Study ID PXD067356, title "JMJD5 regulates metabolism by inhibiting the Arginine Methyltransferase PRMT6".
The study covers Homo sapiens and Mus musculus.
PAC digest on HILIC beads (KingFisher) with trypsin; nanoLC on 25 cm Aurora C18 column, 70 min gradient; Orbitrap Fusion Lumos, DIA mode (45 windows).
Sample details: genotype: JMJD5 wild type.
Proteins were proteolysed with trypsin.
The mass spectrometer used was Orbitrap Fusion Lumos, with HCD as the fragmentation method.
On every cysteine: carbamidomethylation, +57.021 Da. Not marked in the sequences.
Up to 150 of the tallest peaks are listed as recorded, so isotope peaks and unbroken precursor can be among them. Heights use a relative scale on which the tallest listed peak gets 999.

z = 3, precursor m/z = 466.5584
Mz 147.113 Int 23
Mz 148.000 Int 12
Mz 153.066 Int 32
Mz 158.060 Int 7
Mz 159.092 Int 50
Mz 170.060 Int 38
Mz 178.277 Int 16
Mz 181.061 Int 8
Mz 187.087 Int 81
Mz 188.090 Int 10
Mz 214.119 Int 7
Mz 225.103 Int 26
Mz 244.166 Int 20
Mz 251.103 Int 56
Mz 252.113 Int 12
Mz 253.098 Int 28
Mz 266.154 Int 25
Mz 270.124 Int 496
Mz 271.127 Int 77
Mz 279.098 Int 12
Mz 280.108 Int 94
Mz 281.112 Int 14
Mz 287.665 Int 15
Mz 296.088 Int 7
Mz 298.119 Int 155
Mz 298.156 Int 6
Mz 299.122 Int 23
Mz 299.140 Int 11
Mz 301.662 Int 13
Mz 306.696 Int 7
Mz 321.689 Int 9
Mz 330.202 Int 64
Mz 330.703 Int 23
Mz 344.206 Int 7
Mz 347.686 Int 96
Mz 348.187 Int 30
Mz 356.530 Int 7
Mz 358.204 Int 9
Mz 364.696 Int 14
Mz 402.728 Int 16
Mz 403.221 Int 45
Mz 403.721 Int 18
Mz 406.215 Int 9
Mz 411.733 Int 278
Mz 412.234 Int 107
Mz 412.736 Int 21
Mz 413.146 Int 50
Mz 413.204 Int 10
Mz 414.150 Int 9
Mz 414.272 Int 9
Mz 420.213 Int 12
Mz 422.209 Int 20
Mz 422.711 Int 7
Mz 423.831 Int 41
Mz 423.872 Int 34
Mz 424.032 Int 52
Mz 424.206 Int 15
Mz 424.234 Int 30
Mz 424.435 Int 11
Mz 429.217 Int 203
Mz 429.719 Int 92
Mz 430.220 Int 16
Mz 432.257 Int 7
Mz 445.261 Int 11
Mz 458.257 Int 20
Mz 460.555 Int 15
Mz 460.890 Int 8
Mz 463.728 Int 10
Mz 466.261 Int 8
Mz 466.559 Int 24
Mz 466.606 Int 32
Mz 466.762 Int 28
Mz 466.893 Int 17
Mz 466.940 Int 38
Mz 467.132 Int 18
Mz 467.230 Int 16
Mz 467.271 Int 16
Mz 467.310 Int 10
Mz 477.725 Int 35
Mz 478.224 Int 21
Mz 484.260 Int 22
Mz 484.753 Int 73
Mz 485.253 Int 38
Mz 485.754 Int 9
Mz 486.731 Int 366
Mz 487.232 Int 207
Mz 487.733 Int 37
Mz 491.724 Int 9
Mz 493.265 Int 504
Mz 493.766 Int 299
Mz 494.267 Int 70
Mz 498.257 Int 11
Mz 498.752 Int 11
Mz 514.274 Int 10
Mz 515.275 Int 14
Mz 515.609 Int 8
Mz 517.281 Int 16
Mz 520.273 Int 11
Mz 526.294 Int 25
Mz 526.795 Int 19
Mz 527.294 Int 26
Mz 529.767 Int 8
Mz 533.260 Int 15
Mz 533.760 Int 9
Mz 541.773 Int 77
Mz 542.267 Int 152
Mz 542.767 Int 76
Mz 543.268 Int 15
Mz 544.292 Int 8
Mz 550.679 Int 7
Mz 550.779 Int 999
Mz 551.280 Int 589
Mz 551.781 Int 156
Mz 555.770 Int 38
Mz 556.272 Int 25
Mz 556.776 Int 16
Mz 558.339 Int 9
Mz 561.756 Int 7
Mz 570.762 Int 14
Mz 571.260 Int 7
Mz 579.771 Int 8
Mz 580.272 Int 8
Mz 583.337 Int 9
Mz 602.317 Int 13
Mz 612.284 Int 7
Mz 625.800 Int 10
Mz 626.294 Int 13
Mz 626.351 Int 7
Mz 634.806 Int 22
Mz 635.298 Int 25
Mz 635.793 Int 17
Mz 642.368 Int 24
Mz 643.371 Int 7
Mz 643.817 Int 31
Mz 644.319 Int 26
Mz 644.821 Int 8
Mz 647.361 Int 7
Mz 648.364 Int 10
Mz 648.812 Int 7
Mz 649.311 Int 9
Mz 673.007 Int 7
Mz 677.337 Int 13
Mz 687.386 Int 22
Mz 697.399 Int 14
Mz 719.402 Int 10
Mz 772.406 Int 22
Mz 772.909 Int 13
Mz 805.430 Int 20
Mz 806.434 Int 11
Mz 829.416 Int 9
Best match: [-17.0265]-QWDYYARREK
Confidence: 0.99
Mods: cyclisation to pyroglutamate on the N-terminus; Formula: C64H88N18O18; Calculated mass: 1396.6524 Da; Share of listed intensity explained: 66%; Bonds covered: 8 of 9; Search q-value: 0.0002; Residues the ladder does not order: A6-R7
Fragment annotation: y8(2+) at 550.78; y8(2+) isotope at 551.28; y7(2+) at 493.27; a2 at 270.12; y7(2+) isotope at 493.77; y6(2+) at 411.73; y8(2+) 2nd isotope at 551.78; b2 at 298.12; y8-NH3(2+) at 542.27; y6(2+) isotope at 412.23; b2-H2O at 280.11; y8-H2O(2+) at 541.77; a2 isotope at 271.13; y8-NH3(2+) isotope at 542.77; y7-NH3(2+) at 484.75; y7(2+) 2nd isotope at 494.27; y5(2+) at 330.20; DY-CO internal at 251.10; imm. W at 159.09; b3 at 413.15; y6-NH3(2+) at 403.22; y7-NH3(2+) isotope at 485.25; y9(2+) at 643.82; y9(2+) isotope at 644.32; y9-NH3(2+) at 635.30; precursor(3+) at 466.56; y5-NH3 at 642.37; y1 at 147.11; y5(2+) isotope at 330.70; b2 isotope at 299.12; y7-H2O(2+) at 484.26; y6(2+) 2nd isotope at 412.74; y6-NH3 at 805.43; y6-NH3(2+) isotope at 403.72; precursor(3+) isotope at 466.89; precursor(3+) 2nd isotope at 467.23; y6-H2O(2+) at 402.73; precursor-H2O(3+) at 460.56; y8-NH3(2+) 2nd isotope at 543.27; b2-H2O isotope at 281.11; DY internal at 279.10; y6-NH3 isotope at 806.43; y7-NH3(2+) 2nd isotope at 485.75; y5-NH3(2+) at 321.69; b3 isotope at 414.15; y9(2+) 2nd isotope at 644.82; precursor-H2O(3+) isotope at 460.89; b8(2+) at 561.76; y5-NH3 isotope at 643.37; y3 at 432.26